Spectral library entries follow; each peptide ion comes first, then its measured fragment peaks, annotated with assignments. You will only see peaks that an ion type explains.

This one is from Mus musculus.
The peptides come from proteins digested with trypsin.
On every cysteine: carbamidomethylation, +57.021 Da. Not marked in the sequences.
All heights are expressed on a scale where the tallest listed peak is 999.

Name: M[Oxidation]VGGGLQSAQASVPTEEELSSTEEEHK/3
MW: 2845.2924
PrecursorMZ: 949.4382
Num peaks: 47
101.071 82 immonium Q
110.072 93 immonium H
171.113 85 internal GL
181.097 70 internal PT-H2O
199.107 137 internal PT
200.102 111 internal AQ
219.116 633 a2
247.111 233 b2
266.159 73 y2-H2O
269.124 174 internal QSA-H2O
284.172 191 y2
287.134 134 internal QSA
304.132 130 b3
310.139 132 internal PTE-H2O
328.149 152 internal PTE
413.213 108 y3
457.193 201 internal PTEE
467.260 100 b6-CH4SO
503.266 103 a6
531.258 128 b6
542.256 107 y4
586.233 320 internal PTEEE
659.318 218 b7
671.304 126 y5
699.322 128 internal PTEEEL
728.340 96 b8-H2O
746.348 120 b8
772.349 127 y6
799.381 74 b9-H2O
813.855 120 y14-H2O++
817.377 173 b9
822.864 683 y14++
859.380 216 y7
945.443 99 b10
946.407 591 y8
1016.485 123 b11
1059.498 307 y9
1085.501 302 b12-H2O
1103.513 80 b12
1184.574 161 b13-H2O
1188.536 148 y10
1202.573 127 b13
1317.583 191 y11
1446.629 118 y12
1547.668 107 y13
1626.716 134 y14-H2O
1644.720 999 y14
Certainty: very strong, 99%

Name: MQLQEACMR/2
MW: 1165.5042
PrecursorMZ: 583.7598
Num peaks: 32
101.071 72 immonium Q
102.055 22 immonium E
104.053 654 immonium M
133.043 23 immonium C(cam)
158.092 38 y1-NH3
175.119 186 y1
214.155 39 internal QL-CO
232.111 52 a2
242.149 115 internal QL
243.080 206 b2-NH3
258.107 23 internal QE
260.106 714 b2
289.131 29 y2-NH3
306.159 57 y2
353.183 46 internal LQE-H2O
356.161 22 b3-NH3
371.193 23 internal LQE
373.190 92 b3
388.661 43 y6-H2O++
449.163 40 y3-NH3
466.188 93 y3
509.232 122 y8-H2O++
537.226 310 y4
648.252 30 y5-H2O
666.269 411 y5
776.316 51 y6-H2O
777.303 130 y6-NH3
794.328 570 y6
890.380 36 y7-NH3
907.411 999 y7
1018.442 156 y8-NH3
1035.468 76 y8
Certainty: very strong, 99%

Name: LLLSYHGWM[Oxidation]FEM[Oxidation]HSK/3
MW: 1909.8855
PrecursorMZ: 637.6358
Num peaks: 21
102.055 135 immonium E
110.072 441 immonium H
120.081 451 immonium F
129.102 614 y1-H2O
130.086 178 y1-NH3
136.076 683 immonium Y
147.113 309 y1
159.092 145 immonium W
199.180 999 a2
227.175 527 b2
234.145 97 y2
501.244 93 internal LSYH
629.273 151 y5-H2O
661.270 158 y10++
754.320 138 y12-CH4SO++
786.317 121 y12++
810.869 293 y13-CH4SO++
842.867 223 y13++
867.404 89 y14-CH4SO++
899.403 87 y14++
1184.480 89 y9
Certainty: very strong, 99%